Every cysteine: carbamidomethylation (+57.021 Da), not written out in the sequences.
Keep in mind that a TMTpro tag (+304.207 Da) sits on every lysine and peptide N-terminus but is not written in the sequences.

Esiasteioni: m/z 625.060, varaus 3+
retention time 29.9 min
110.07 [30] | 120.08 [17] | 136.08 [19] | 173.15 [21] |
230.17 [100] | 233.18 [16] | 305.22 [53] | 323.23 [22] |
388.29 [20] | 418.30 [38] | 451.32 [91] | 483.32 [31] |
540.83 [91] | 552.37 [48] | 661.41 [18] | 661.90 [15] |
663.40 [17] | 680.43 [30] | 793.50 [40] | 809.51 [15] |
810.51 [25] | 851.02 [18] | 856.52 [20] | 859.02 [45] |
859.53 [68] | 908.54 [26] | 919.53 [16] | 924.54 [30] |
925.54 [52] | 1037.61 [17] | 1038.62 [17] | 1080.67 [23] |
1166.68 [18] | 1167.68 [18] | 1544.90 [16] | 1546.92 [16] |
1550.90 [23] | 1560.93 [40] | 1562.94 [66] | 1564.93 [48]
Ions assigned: tag ion at 305.22; b1 at 418.30; y1 at 451.32; b3++ at 483.32; b4++ at 540.83; y2 at 552.37; b6++ at 661.41; y3-NH3 at 663.40; y3 at 680.43; y4 at 793.50; y5 at 908.54; b4 at 1080.67
Proposed sequence: LKDDIQTK
Conf.: secure, 99%
Elemental formula: C65[13C]21H148N14[15N]6O24
Calculated monoisotopic mass: 1872.1502 Da
Explained intensity: 38%
Bond coverage: 6 of 7
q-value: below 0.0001
Protein match: Citron Rho-interacting kinase (Cit, P49025)
Residues: 716-723
Organism: Mus musculus
Neutral mass: 1872.158 Da

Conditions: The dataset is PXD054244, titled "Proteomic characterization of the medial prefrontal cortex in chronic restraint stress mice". This one is from Mus musculus. Conditions of this sample: material: medial prefrontal cortex. Digestion was done with trypsin. Mass spectrometer: Orbitrap Fusion Lumos.